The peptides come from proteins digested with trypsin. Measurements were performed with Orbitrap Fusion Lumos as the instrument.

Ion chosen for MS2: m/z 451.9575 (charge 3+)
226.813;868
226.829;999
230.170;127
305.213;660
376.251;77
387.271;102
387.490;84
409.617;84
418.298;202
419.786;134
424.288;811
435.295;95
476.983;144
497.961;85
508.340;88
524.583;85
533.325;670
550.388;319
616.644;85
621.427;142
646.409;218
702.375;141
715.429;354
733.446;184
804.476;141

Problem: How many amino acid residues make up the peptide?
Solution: 7 amino acid residues.

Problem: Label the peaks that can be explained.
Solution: y2 +VK[+304.2071] (550.388), y3 +A (621.427), b1 +[+304.2071]-I (418.298), b2 +D (533.325), b3 +L (646.409), b4 +S (733.446), b5 +A (804.476), b4-H2O (715.429), tag ion (305.213)

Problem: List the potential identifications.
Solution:
* [+304.2071]-IDLSAVK[+304.2071] - near certain

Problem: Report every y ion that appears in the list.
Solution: y2 and y3.

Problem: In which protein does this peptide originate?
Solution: ATP-dependent RNA helicase (dbpA, Q6MN67), residues 186 to 192.

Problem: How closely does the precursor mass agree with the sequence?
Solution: Calc. m/z 451.9581, error -1.3 ppm.